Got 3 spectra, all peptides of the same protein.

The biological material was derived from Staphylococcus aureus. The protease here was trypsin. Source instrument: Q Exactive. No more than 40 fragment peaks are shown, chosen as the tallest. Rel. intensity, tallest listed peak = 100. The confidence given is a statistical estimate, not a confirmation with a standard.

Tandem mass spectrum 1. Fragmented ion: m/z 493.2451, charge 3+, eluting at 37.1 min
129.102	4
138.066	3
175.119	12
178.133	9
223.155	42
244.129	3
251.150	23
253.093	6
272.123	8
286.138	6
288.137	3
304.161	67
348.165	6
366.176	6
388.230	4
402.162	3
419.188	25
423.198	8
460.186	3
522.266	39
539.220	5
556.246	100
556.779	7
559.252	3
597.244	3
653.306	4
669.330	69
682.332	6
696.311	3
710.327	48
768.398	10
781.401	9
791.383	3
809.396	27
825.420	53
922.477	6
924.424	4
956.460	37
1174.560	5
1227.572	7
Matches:
#1 HIDGVMGVIHDER - 99%
What each peak is:
556.246,y4
669.330,y5
304.161,y2
825.420,y7
710.327,b7
223.155,a2
522.266,b5
956.460,y8
809.396,b8
419.188,y3
251.150,b2
175.119,y1
768.398,y6
781.401,a8
423.198,b4
272.123,internal-DGV
556.779,y10++
1227.572,y11
922.477,b9
366.176,b3
253.093,internal-HD
682.332,a7
348.165,b3-H2O
286.138,internal-IDG
1174.560,b11
539.220,y4-NH3
653.306,b6
402.162,y3-NH3
791.383,b8-H2O
288.137,internal-GVM

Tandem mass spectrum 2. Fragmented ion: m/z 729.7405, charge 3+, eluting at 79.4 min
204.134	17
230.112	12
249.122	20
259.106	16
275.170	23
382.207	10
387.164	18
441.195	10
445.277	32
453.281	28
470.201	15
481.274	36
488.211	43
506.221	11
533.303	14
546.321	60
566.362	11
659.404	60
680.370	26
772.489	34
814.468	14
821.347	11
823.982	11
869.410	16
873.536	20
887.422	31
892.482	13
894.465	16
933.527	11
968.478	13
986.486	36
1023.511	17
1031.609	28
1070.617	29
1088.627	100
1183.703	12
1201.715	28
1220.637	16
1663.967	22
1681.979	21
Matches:
#1 EFGATPGLGGVIGGTTLLTGIAGK - 99%
What each peak is:
1088.627,y12
546.321,y6
659.404,y7
488.211,b5-H2O
986.486,b11
481.274,internal-PGLGGV
772.489,y8
445.277,y5
887.422,b10
1070.617,y12-H2O
1201.715,y13
1031.609,y11
275.170,y3
1663.967,y19-H2O
1681.979,y19
249.122,a2
873.536,y9
387.164,b4-H2O
204.134,y2
869.410,b10-H2O
259.106,b2-H2O
968.478,b11-H2O
1183.703,y13-H2O
230.112,internal-GAT
506.221,b5
382.207,internal-PGLGG

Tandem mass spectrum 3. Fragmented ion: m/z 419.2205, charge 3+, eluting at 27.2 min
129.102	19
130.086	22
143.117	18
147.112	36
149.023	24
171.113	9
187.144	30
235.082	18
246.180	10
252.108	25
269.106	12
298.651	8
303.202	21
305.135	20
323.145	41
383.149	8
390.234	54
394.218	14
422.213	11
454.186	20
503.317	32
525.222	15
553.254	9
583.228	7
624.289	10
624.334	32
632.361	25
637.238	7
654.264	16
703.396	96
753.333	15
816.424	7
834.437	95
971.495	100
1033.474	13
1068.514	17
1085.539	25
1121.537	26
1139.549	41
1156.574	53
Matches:
#1 VANHMAELSGVK - 99%
What each peak is:
971.495,y9
703.396,y7
834.437,y8
390.234,y4
1156.574,y11
323.145,internal-ANH
1139.549,y11-NH3
147.112,y1
503.317,y5
1085.539,y10
252.108,internal-NH
632.361,y6
130.086,y1-NH3
303.202,y3
454.186,internal-ANHM
129.102,y1-H2O
143.117,a2
1068.514,y10-NH3
753.333,b7
394.218,a4
269.106,internal-HM
422.213,b4
624.289,b6
246.180,y2
171.113,b2
553.254,b5
383.149,internal-NHM
816.424,y8-H2O

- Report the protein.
  PTS system MurNAc-GlcNAc-specific EIIBC component (SAV0192, Q99X29).

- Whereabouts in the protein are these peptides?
  HIDGVMGVIHDER (48-60), VANHMAELSGVK (73-84), EFGATPGLGGVIGGTTLLTGIAGK (199-222).

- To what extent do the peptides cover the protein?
  The coverage comes to 49 of 484 residues, or 10%.